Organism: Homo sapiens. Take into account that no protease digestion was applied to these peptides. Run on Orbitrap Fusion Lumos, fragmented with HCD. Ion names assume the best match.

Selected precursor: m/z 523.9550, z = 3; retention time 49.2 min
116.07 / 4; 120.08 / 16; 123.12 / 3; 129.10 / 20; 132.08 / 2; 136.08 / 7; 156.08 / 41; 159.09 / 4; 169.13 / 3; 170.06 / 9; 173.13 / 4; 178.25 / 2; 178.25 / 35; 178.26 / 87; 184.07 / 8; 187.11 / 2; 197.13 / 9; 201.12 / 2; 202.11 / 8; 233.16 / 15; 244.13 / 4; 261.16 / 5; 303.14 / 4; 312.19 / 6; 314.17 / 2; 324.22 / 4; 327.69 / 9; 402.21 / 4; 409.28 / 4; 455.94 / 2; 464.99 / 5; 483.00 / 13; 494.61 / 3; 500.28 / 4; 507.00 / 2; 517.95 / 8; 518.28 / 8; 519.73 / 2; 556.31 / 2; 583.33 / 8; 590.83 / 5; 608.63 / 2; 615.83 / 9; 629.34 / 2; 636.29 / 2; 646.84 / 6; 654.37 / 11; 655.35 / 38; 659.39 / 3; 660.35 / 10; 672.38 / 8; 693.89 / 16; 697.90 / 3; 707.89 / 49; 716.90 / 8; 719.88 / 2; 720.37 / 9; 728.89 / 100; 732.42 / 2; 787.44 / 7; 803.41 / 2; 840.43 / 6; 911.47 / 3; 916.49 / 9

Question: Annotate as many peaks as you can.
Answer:
156.08: y1
583.33: y5
654.37: y6
327.69: y6^2
840.43: y8
911.47: y9
590.83: y11^2
655.35: y12^2
728.89: y13^2
261.16: b2
659.39: b5
787.44: b7
916.49: b8
615.83: b11^2
672.38: b12^2
707.89: b13^2
646.84: y12-NH3^2
719.88: y13-H2O^2
720.37: y13-NH3^2
233.16: a2
517.95: parent-H2O^3
518.28: parent-NH3^3
120.08: F immonium

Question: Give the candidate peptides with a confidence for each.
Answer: IFERIAGEASRLAH [almost certain]

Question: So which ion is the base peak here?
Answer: The signal at m/z 728.89 corresponds to y13^2, namely the last 13 residues (FERIAGEASRLAH), charge 2+.

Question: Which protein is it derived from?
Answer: Histone H2B type 1-D (H2BC5, P58876), residues 70 to 83; the same sequence is also encoded elsewhere (other genes: 12).